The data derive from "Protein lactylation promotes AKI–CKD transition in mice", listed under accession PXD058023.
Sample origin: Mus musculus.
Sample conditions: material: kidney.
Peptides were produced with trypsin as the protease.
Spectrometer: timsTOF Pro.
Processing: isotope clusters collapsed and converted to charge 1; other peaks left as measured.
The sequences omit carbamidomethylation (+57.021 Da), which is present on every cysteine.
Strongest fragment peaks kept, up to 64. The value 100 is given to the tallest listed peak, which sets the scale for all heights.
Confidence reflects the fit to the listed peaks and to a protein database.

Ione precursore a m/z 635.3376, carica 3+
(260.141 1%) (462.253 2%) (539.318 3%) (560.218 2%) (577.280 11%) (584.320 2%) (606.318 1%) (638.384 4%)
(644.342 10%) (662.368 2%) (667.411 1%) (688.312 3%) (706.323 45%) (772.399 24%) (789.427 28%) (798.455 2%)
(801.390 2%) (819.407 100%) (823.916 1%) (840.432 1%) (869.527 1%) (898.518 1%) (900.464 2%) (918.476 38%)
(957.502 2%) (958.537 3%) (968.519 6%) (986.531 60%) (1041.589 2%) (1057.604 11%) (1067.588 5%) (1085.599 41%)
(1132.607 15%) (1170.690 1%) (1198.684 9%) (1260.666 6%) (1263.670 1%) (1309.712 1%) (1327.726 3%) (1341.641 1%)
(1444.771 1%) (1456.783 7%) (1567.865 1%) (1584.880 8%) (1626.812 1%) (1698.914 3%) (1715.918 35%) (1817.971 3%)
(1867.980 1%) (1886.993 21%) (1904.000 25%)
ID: STMKPVQK(+86.04)VLEDSDLK
Est. probability: 90%
Modifications: hydroxyisobutyrylation on K8
Elemental formula: C82H142N20O29S
Theoretical neutral mass: 1902.9972 Da
Matched intensity: 86%
Bond coverage: 10 of 15
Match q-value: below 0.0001
Protein match: Endoplasmic reticulum chaperone BiP (Hspa5, P20029)
Residues: 338-353
Taxon: Mus musculus
Assignments: int MK 260.141, y(4) 462.253, int PVQK(+86.04) 539.318, y(5) 577.280, int PVQK(+86.04)V 638.384, b(6) 644.342, y(6)-H2O 688.312, y(6) 706.323, b(7) 772.399, y(7)-H2O 801.390, y(7) 819.407, y(8)-H2O 900.464, y(8) 918.476, a(8) 958.537, b(8)-H2O 968.519, b(8) 986.531, a(9) 1057.604, b(9)-H2O 1067.588, b(9) 1085.599, y(9) 1132.607, a(10) 1170.690, b(10) 1198.684, y(10) 1260.666, b(11)-H2O 1309.712, b(11) 1327.726, y(12) 1456.783, y(13)-NH3 1567.865, y(13) 1584.880, b(14)-H2O 1626.812, y(14) 1715.918, precursor 1904.000